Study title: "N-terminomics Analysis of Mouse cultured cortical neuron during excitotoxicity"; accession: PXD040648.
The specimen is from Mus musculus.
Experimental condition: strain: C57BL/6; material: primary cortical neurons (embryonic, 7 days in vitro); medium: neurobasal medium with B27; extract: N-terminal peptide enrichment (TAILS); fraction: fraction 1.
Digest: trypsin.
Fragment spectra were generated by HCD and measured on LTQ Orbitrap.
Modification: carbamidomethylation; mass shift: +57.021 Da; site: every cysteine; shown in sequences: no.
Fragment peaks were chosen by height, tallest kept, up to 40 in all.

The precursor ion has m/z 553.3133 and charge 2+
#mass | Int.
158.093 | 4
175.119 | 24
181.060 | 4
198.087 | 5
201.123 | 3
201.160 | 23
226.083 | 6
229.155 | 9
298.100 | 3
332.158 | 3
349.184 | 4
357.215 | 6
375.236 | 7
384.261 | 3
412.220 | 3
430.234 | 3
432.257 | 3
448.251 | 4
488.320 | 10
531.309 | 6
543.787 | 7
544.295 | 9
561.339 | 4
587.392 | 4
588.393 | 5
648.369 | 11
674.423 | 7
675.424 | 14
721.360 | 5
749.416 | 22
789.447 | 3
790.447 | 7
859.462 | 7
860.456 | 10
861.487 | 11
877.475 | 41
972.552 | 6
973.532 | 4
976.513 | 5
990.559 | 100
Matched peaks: 990.559 (y9), 877.475 (y8), 175.119 (y1), 201.160 (a2), 749.416 (y7), 648.369 (y6), 860.456 (y8-NH3), 229.155 (b2), 859.462 (y8-H2O), 357.215 (b3), 972.552 (y9-H2O), 158.093 (y1-NH3), 973.532 (y9-NH3), 349.184 (y3), 448.251 (y4), 561.339 (y5), 332.158 (y3-NH3), 201.123 (int. SL)
Best match: (me2)-SLQTSLVSSR 0.90
PTMs: dimethylation on the N-terminus
Chemical formula: C46H84N14O17
Calculated mass: 1104.6139 Da
Share of listed intensity explained: 69%
Bond coverage: 8 of 9
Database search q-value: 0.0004
Source protein: SNW domain-containing protein 1 (Snw1, Q9CSN1)
Protein positions: 29-38
Protein's organism: Mus musculus
Residues the ladder does not order: none